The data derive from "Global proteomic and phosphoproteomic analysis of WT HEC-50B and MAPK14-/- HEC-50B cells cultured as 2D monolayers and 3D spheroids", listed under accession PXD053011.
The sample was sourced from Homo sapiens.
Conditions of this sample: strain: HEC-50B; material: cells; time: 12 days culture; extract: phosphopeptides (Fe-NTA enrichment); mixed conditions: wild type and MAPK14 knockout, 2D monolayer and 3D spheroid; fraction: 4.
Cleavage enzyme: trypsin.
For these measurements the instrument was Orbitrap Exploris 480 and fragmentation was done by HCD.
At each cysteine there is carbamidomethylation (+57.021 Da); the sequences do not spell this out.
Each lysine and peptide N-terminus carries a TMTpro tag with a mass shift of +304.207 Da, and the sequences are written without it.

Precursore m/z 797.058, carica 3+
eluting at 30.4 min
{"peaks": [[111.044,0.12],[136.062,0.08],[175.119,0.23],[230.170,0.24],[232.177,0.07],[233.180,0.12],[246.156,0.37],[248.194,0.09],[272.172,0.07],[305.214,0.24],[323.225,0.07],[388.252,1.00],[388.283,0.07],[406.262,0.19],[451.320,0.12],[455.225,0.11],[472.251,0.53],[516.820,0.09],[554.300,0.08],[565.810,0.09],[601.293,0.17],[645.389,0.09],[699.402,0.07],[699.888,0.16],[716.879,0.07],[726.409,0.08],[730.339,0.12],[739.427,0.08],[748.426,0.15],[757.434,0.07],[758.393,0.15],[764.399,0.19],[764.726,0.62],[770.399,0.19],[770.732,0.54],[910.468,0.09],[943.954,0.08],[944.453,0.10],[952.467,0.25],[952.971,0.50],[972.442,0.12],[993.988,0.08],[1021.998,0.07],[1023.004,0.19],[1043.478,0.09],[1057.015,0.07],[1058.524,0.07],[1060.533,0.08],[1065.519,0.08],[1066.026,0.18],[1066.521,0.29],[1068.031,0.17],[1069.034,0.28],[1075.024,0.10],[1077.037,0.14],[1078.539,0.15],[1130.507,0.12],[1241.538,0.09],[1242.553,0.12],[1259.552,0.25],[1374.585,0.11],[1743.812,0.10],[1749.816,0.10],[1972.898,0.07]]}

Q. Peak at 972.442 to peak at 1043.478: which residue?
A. Spacing 71.036 -> alanine (A), residue mass 71.037.

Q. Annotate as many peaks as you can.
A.
175.119  y1
246.156  y2
472.251  y4
601.293  y5
730.339  y6
972.442  y8
1043.478  y9
1130.507  y10
1259.552  y11
1374.585  y12
952.467  y14^2
565.810  b4^2
455.225  y4-17
1241.538  y11-18
943.954  y14-17^2
516.820  b4-98^2
910.468  b11-98^2
764.399  p-98^3
645.389  PKD internal
305.214  cleaved tag
944.453  y14-17^2 13C
952.971  y14^2 13C

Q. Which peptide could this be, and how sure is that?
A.
* T[Phospho]PKDESANQEEPEAR (confidence 99%)

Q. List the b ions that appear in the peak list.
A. b4.

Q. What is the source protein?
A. Vasodilator-stimulated phosphoprotein (VASP, P50552), residues 284 to 298.

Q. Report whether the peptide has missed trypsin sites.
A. 1: after K3.